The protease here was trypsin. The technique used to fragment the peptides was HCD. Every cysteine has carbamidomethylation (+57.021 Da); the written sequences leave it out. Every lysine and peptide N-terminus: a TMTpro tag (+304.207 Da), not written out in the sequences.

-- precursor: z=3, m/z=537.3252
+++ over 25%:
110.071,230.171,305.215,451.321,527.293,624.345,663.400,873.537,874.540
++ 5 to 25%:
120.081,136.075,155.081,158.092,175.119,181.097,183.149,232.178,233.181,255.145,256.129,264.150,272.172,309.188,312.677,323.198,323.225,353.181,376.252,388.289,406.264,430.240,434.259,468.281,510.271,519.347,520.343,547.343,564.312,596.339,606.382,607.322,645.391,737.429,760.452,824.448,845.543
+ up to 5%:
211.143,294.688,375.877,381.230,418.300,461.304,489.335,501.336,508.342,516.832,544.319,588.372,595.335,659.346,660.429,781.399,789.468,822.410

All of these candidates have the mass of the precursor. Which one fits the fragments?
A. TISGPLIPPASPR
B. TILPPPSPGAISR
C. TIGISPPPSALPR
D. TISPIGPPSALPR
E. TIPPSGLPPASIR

It is A, TISGPLIPPASPR.

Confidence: almost certain, 99%
Fragment ions: {"y_1": 175.119, "y_2": 272.172, "y_4": 430.240, "y_5": 527.293, "y_5 2+": 264.150, "y_6": 624.345, "y_6 2+": 312.677, "y_7": 737.429, "b_1": 406.264, "b_2": 519.347, "b_3": 606.382, "b_4": 663.400, "b_5": 760.452, "b_6": 873.537, "y_1-NH3": 158.092, "y_2-NH3": 255.145, "y_5-NH3": 510.271, "y_6-NH3": 607.322, "b_2-H2O": 501.336, "b_3-H2O": 588.372, "b_4-H2O": 645.391, "a_6": 845.543, "GP internal": 155.081, "PL-CO internal": 183.149, "PL internal": 211.143, "PAS internal": 256.129, "PPAS internal": 353.181, "intact tag": 305.215, "b_6 13C": 874.540}